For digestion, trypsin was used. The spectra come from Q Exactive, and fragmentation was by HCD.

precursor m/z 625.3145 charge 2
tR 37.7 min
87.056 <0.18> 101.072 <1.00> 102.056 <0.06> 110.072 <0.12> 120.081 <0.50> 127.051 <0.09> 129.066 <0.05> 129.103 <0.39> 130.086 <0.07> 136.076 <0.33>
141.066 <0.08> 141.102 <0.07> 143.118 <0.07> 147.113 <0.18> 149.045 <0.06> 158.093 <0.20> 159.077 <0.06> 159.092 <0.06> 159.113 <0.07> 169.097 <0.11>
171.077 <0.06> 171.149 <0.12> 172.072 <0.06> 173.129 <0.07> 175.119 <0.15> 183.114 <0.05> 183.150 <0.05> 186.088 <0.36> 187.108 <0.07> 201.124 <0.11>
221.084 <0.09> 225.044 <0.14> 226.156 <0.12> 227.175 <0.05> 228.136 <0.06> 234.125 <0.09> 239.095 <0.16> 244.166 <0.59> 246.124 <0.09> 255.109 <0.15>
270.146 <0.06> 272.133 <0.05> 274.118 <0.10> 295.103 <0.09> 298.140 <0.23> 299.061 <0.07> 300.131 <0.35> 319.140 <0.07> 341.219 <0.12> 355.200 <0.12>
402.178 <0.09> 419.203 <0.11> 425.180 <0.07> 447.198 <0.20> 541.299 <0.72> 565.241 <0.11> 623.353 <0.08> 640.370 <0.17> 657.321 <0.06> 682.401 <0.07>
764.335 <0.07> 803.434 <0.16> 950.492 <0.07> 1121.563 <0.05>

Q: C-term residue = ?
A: Lysine (K)

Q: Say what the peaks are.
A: 147.11 [y1] | 244.17 [y2] | 541.30 [y5] | 640.37 [y6] | 803.43 [y7] | 950.49 [y8] | 1121.56 [y10] | 129.07 [b1] | 186.09 [b2] | 300.13 [b3] | 447.20 [b4] | 129.10 [y1-H2O] | 130.09 [y1-NH3] | 226.16 [y2-H2O] | 355.20 [y3-H2O] | 101.07 [a1] | 158.09 [a2] | 272.13 [a3] | 419.20 [a4] | 141.10 [PA-CO internal] | 169.10 [PA internal] | 172.07 [GN internal] | 298.14 [PAE internal] | 319.14 [GNF internal] | 425.18 [NFY internal] | 87.06 [immonium N] | 102.06 [immonium E] | 120.08 [immonium F] | 136.08 [immonium Y]

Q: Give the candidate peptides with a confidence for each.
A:
1. [+57.0215]-AGNFYVPAEPK 90%